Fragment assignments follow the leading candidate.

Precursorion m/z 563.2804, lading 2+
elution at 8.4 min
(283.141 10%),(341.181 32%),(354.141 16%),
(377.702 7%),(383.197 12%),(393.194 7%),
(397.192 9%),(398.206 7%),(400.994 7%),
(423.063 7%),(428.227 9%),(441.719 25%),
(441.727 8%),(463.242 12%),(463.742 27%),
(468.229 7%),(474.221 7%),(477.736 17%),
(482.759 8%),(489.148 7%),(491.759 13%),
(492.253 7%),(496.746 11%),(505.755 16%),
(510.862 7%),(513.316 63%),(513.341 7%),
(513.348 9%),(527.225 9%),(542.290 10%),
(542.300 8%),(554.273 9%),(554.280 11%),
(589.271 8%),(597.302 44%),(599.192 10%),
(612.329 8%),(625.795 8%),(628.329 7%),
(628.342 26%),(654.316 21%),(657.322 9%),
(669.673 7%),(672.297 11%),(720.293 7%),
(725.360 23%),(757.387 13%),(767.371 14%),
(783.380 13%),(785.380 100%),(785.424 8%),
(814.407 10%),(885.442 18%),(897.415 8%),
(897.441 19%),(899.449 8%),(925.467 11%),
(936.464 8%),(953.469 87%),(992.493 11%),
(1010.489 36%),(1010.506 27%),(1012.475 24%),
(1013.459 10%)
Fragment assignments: y4 = 341.181, y5 = 398.206, y11 = 897.441, y12 = 1012.475, b6 = 542.290, b7 = 657.322, b9 = 785.380, b9^2 = 393.194, b10^2 = 441.719, b11 = 953.469, b12 = 1010.489, b12^2 = 505.755, b9-H2O = 767.371, b11-H2O^2 = 468.229, b12-H2O = 992.493, b12-H2O^2 = 496.746, a9 = 757.387, prec-H2O^2 = 554.273, internal-GPAG = 283.141
Potential peptides: {"LDGAKGDAGPAGP": "99%"}
Mods: none
Chemical formula: C47H76N14O18
Calculated monoisotopic mass: 1124.5462 Da
Backbone bonds with an ion: 9 of 12
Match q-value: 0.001
Protein: Collagen alpha-1(I) chain (Col1a1, P11087)
Measured neutral mass: 1124.546 Da
Order taken from the database: G3-G6

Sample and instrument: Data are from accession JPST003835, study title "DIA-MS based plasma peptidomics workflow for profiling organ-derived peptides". organism=Mus musculus. Conditions of this sample: material: plasma; extract: endogenous peptide extract. Digestion enzyme: none used. The mass spectrometer used for acquisition was timsTOF HT.